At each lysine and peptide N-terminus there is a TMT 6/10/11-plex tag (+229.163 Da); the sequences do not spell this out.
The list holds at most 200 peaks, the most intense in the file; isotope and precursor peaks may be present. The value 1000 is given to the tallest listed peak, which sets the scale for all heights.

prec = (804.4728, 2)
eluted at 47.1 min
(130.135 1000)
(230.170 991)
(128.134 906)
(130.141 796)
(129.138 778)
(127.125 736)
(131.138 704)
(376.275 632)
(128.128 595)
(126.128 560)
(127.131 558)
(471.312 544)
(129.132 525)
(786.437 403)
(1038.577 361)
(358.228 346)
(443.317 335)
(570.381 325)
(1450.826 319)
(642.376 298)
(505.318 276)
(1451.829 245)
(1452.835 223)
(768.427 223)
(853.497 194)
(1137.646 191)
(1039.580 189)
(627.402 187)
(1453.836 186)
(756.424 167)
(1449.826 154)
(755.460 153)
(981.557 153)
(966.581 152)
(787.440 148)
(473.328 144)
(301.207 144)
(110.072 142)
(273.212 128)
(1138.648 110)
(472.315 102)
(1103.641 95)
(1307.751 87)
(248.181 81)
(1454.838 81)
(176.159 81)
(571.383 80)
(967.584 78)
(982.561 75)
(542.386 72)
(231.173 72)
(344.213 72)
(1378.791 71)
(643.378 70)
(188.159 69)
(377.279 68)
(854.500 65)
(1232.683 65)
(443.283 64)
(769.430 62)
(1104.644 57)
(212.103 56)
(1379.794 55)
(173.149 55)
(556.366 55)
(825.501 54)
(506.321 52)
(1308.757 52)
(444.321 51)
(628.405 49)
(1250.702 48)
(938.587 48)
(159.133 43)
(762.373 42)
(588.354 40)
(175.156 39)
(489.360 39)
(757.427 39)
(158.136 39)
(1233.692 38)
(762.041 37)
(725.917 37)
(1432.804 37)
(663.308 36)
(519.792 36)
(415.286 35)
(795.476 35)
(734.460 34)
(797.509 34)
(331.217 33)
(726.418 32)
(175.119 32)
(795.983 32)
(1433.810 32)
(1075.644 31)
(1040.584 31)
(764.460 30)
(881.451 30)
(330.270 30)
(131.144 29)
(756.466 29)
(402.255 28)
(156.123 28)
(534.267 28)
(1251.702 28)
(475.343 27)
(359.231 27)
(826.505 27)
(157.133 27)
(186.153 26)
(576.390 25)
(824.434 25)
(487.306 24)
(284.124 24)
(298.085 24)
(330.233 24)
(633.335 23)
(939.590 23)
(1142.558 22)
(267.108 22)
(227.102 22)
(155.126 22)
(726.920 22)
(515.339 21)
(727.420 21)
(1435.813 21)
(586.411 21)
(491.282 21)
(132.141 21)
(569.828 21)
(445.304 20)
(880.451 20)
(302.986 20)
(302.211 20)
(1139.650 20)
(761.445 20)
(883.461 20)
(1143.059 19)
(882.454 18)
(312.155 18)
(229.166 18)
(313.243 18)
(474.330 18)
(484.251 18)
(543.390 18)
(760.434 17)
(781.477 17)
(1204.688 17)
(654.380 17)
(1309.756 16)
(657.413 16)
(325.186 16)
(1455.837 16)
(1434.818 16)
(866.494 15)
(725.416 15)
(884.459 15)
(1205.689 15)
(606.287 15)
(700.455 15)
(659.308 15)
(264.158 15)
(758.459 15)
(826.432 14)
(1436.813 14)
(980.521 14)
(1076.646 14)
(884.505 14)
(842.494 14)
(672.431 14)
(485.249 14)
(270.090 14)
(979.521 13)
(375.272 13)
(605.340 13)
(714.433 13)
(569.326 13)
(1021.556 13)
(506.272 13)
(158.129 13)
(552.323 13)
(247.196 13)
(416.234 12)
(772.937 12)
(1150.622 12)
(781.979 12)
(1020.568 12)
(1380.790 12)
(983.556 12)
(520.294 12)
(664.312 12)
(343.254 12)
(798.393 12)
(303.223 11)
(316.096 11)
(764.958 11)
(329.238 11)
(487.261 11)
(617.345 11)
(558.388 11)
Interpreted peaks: 130.135 tag reporter, 230.170 intact tag, 128.134 tag reporter, 130.141 tag reporter, 129.138 tag reporter, 127.125 tag reporter, 131.138 tag reporter, 376.275 y1, 128.128 tag reporter, 126.128 tag reporter, 127.131 tag reporter, 471.312 b3, 129.132 tag reporter, 1038.577 y7, 358.228 b2, 443.317 a3, 570.381 b4, 642.376 y3, 505.318 y2, 853.497 b7, 1137.646 y8, 1039.580 y7 isotope, 627.402 b5, 755.460 y4, 981.557 y6, 966.581 b8, 301.207 b1, 110.072 imm H, 273.212 a1, 1138.648 y8 isotope, 472.315 b3 isotope, 1103.641 b9, 1307.751 y10, 571.383 b4 isotope, 967.584 b8 isotope, 982.561 y6 isotope, 542.386 a4, 231.173 intact tag isotope, 643.378 y3 isotope, 377.279 y1 isotope, 854.500 b7 isotope, 1232.683 b10, 1104.644 b9 isotope, 825.501 a7, 506.321 y2 isotope, 1308.757 y10 isotope, 444.321 a3 isotope, 628.405 b5 isotope, 938.587 a8, 1233.692 b10 isotope, 519.792 y7^2, 795.476 precursor-H2O^2, 795.983 precursor-H2O^2 isotope, 1075.644 a9, 1040.584 y7 2nd isotope, 131.144 tag reporter, 756.466 y4 isotope, 359.231 b2 isotope, 826.505 a7 isotope, 487.306 y2-H2O, 284.124 int(GPE), 330.233 a2, 939.590 a8 isotope, 267.108 int(HE), 227.102 int(PE), 491.282 y6^2, 132.141 tag reporter isotope, 302.211 b1 isotope, 1139.650 y8 2nd isotope, 543.390 a4 isotope, 1204.688 a10, 654.380 y10^2, 1309.756 y10 2nd isotope, 866.494 y5-H2O, 1205.689 a10 isotope, 606.287 int(PELHE), 1076.646 a9 isotope, 884.505 y5, 569.326 y8^2, 1021.556 y7-NH3, 552.323 b9^2, 1020.568 y7-H2O, 983.556 y6 2nd isotope, 520.294 y7^2 isotope
Candidate sequences:
#1 AGIVGPELHEK, very strong
PTMs: only the fixed ones
Theoretical neutral mass: 1606.9448 Da
Precursor mass error: -8.6 ppm
Explained intensity: 75%
Bond coverage: 10 of 10
From protein: Plectin (PLEC, A0A9L0RSR0)
Residues the ladder does not order: none

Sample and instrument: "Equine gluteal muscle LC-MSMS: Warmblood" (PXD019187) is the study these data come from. The sample was taken from Equus caballus. Experimental condition: strain: Warmblood; material: gluteus medius muscle; mixed groups: myofibrillar myopathy and control horses in one TMT10 set; extract: RIPA buffer protein extract, tryptic peptides. Proteins were subjected to digestion with trypsin. Tandem mass spectra were obtained on Q Exactive HF.